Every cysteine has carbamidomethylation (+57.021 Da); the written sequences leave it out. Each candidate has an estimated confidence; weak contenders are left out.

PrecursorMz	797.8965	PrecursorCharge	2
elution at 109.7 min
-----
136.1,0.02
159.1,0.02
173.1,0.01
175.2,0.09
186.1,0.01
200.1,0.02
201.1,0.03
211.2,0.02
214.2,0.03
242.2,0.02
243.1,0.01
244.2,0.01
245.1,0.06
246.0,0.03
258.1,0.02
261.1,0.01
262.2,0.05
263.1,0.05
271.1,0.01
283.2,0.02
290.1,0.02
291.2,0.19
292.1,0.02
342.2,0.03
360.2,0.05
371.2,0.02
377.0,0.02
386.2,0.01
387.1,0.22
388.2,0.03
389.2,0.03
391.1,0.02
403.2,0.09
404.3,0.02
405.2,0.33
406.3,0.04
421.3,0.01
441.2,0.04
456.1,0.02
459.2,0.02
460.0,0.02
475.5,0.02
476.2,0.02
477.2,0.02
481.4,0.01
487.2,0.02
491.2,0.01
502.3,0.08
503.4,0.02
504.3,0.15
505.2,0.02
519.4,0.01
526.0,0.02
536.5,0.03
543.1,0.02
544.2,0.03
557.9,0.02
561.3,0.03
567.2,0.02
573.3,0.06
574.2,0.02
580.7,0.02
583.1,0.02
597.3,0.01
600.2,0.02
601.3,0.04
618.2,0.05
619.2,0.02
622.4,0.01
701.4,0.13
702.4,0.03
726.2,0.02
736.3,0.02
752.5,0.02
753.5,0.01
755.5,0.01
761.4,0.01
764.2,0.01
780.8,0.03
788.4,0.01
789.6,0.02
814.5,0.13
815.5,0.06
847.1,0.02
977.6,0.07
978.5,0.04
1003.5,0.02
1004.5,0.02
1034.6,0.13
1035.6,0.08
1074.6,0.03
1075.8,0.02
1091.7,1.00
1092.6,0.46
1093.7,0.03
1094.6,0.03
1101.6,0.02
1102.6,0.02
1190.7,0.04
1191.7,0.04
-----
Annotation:
mz,ion
175.2,y1
290.1,y2
403.2,y3
502.3,y4
573.3,y5
701.4,y6
814.5,y7
977.6,y8
1034.6,y9
1091.7,y10
1190.7,y11
291.2,b2
405.2,b3
504.3,b4
561.3,b5
618.2,b6
1074.6,y10-17
387.1,b3-18
544.2,b5-17
601.3,b6-17
404.3,y3 isotope
406.3,b3 isotope
503.4,y4 isotope
505.2,b4 isotope
574.2,y5 isotope
619.2,b6 isotope
702.4,y6 isotope
815.5,y7 isotope
978.5,y8 isotope
1035.6,y9 isotope
1075.8,y10-17 isotope
1092.6,y10 isotope
Likeliest peptide: (+27.99)-DFNVGGYIQAVLDR (45%)
Observed mass: 1593.778 Da

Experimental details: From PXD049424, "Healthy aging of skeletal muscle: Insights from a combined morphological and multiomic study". The biological material was derived from Homo sapiens. Recorded for this sample: material: skeletal muscle biopsy; clinical group: healthy (no neuromuscular disorder); extract: whole tissue protein lysate, tryptic digest. The protease here was trypsin. Instrument = Orbitrap Fusion Lumos; fragmentation = HCD. Fragment tolerance: 0.5 m/z.